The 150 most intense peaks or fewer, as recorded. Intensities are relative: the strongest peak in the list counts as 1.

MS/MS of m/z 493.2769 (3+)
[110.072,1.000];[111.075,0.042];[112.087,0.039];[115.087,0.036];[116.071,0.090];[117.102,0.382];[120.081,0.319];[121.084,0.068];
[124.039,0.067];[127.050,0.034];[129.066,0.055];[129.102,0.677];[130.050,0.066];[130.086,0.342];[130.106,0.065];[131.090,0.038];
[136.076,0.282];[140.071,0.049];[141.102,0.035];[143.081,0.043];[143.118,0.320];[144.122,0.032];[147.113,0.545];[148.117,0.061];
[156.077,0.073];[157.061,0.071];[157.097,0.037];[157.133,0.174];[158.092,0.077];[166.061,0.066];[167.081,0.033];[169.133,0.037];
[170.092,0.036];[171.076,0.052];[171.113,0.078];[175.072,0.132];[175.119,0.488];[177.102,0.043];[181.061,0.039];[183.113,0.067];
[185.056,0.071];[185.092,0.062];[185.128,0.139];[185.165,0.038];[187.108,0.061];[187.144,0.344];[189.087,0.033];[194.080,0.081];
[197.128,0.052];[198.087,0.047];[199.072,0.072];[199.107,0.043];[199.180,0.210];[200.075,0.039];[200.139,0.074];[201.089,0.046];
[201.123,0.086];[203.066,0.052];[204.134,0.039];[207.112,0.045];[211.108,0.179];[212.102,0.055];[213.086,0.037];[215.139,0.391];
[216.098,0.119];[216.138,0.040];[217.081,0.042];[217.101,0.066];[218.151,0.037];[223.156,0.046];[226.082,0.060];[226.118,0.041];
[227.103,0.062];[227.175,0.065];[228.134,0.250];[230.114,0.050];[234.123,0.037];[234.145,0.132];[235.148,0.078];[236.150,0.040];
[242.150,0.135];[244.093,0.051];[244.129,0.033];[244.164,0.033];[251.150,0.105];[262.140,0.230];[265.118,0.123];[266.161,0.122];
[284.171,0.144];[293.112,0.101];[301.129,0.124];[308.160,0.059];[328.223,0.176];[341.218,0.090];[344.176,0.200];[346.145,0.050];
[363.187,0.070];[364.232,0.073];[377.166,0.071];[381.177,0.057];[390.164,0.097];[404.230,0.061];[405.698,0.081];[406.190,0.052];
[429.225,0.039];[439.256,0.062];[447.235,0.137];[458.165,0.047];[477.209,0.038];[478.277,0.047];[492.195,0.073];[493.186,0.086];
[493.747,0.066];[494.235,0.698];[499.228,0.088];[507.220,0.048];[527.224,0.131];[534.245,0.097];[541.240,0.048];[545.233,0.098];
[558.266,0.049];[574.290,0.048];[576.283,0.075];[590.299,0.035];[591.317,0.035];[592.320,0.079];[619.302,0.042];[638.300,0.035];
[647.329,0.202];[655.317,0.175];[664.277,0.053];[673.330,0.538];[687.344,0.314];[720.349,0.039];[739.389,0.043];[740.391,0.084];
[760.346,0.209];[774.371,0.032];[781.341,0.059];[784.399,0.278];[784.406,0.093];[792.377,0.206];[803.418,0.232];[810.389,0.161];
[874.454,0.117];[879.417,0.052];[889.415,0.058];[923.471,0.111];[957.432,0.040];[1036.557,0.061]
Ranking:
* VQTLLIHPEYHK (0.98)
Chemical formula: C69H108N18O18 | Monoisotopic mass: 1476.8089 Da | Precursor mass error: -0.0 ppm | Bond coverage: 8 of 11 | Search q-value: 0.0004
Peak labels: [(110.07, "immonium H"), (111.08, "immonium H isotope"), (129.10, "y1-18"), (130.09, "y1-17"), (130.11, "y1-18 isotope"), (131.09, "y1-17 isotope"), (136.08, "immonium Y"), (147.11, "y1"), (148.12, "y1 isotope"), (200.14, "a2"), (211.11, "b2-17"), (228.13, "b2"), (266.16, "y2-18"), (284.17, "y2"), (328.22, "internal TLL"), (364.23, "internal LIH"), (390.16, "internal PEY"), (405.70, "y6^2+"), (429.23, "y3-18"), (447.24, "y3"), (527.22, "internal HPEY"), (558.27, "y4-18"), (655.32, "y5-18"), (673.33, "y5"), (792.38, "y6-18"), (810.39, "y6"), (923.47, "y7"), (1036.56, "y8")]

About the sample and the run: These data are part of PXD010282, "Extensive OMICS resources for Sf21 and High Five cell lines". The study covers Spodoptera frugiperda and Trichoplusia ni. Experimental condition: strain: Sf21; material: cells; extract: tryptic peptides, high pH reversed-phase prefractionated; method: MaxQuant Andromeda peak list, HCD FTMS. Enzyme used for proteolysis: trypsin. Multiply charged fragments may be listed at their singly charged m/z, since the data were charge-deconvoluted.